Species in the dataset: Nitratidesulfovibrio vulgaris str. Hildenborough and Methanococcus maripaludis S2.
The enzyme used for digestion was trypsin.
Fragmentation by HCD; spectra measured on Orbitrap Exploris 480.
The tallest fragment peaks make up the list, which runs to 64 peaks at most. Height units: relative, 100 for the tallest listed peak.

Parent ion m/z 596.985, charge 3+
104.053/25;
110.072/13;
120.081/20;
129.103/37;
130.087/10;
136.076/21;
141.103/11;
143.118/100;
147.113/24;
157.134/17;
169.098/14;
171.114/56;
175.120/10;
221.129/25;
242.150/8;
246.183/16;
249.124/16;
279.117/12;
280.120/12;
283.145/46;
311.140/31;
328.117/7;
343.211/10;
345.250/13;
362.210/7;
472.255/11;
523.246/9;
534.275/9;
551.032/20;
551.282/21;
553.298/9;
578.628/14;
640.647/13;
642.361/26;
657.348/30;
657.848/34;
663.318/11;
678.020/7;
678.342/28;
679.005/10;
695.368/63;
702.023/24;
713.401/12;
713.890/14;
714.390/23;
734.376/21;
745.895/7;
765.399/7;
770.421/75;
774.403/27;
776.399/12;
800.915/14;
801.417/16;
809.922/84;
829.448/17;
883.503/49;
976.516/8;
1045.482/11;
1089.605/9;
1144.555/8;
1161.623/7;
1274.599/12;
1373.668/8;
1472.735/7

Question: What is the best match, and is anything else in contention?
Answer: AVAGTPMATMRLEDVVK (0.99)

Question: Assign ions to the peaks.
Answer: immonium M at 104.053, y(1)-H2O at 129.103, y(1)-NH3 at 130.087, a(2) at 143.118, y(1) at 147.113, b(2) at 171.114, b(3) at 242.150, y(2) at 246.183, y(3) at 345.250, y(12)++ at 695.368, y(13)++ at 745.895, y(14)-H2O++ at 765.399, y(14)++ at 774.403, y(15)-H2O++ at 800.915, y(15)-H2O++ M+1 at 801.417, y(15)++ at 809.922

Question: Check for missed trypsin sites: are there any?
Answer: The number of missed sites is 1: after R11.

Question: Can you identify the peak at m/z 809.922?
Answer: The peak at m/z 809.922 is y(15)++: the last 15 residues (AGTPMATMRLEDVVK), charge 2+.

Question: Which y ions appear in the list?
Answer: y1, y2, y3, y12, y13, y14 and y15.

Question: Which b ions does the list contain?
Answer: b2 and b3.